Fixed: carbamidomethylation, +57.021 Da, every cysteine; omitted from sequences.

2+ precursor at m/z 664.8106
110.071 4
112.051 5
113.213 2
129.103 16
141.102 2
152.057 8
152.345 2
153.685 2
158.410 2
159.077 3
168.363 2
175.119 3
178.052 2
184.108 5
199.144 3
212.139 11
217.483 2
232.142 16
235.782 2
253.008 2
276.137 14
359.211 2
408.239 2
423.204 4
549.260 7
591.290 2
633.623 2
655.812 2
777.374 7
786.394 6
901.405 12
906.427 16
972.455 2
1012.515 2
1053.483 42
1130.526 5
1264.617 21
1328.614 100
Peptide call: M[+15.9949]KFELDTTDGR, 0.99
Precursor mass error: -0.9 ppm; Matched intensity: 66%; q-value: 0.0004
What each peak is: 175.119 (y1) | 232.142 (y2) | 549.260 (y5) | 777.374 (y7) | 906.427 (y8) | 1053.483 (y9) | 591.290 (y10^2+) | 276.137 (b2) | 423.204 (b3) | 212.139 (b2-CH4SO) | 655.812 (parent-H2O^2+) | 1328.614 (parent)

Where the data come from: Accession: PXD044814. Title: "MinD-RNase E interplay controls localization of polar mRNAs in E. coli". Organism(s): Escherichia coli. Experimental condition: strain: chi1488 (minicell-producing); material: minicells (cell poles); extract: anti-GFP pull-down of MS2-GFP-bound RNA, on-bead tryptic digest. The peptides come from proteins digested with trypsin. Acquisition was done on Q Exactive Plus. Note that fragments of known charge are reported as if singly charged.